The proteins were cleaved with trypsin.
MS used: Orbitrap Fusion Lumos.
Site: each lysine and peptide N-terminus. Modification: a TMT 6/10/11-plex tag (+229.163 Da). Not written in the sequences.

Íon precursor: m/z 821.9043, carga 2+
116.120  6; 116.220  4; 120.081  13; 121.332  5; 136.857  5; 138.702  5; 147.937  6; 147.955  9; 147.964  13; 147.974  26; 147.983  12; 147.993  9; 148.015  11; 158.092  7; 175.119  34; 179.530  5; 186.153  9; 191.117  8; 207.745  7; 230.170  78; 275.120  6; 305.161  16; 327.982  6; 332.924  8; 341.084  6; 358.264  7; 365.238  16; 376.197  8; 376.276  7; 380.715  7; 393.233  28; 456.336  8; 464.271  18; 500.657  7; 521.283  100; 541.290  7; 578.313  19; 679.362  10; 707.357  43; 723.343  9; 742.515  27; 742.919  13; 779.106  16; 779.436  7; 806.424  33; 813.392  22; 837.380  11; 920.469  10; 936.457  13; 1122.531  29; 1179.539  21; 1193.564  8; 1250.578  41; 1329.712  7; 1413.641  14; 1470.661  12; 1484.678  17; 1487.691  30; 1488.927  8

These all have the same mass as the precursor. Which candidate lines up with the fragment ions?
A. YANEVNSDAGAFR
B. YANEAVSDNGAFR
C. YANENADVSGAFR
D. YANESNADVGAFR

YANEVNSDAGAFR, choice A.

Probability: 99%
Interpreted peaks: 120.081 is imm F, 158.092 is y1-17, 175.119 is y1, 230.170 is intact tag, 305.161 is y2-17, 365.238 is a1, 376.197 is y3-17, 393.233 is b1, 464.271 is b2, 521.283 is y5, 578.313 is b3, 679.362 is a4, 707.357 is b4, 723.343 is y7, 806.424 is b5, 813.392 is p-17(2+), 837.380 is y8, 920.469 is b6, 936.457 is y9, 1122.531 is b8, 1179.539 is y11, 1193.564 is b9, 1250.578 is b10